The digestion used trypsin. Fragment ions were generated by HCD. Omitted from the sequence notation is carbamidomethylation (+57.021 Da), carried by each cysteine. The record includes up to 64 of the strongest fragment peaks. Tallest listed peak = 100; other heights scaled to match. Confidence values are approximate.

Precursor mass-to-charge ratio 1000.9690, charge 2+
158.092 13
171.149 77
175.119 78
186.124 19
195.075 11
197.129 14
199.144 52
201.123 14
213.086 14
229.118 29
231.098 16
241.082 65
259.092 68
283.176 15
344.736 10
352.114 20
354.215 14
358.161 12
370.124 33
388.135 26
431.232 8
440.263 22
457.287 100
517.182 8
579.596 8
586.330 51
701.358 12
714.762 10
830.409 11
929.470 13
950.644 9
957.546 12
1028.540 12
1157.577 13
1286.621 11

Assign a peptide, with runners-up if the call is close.
VVEEEEEEVVEDEPGKR
Confidence: almost certain, 99%

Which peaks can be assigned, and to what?
| m/z | ion |
|---|---|
| 158.09 | y1-NH3 |
| 171.15 | a2 |
| 175.12 | y1 |
| 186.12 | internal GK |
| 199.14 | b2 |
| 201.12 | internal VE-CO |
| 229.12 | internal VE |
| 231.10 | internal EE-CO |
| 241.08 | internal EE-H2O |
| 259.09 | internal EE |
| 283.18 | internal PGK |
| 358.16 | internal VEE |
| 370.12 | internal EEE-H2O |
| 388.14 | internal EEE |
| 440.26 | y4-NH3 |
| 457.29 | y4 |
| 517.18 | internal EEEE |
| 586.33 | y5 |
| 701.36 | y6 |
| 929.47 | y8 |
| 1028.54 | y9 |
| 1157.58 | y10 |
| 1286.62 | y11 |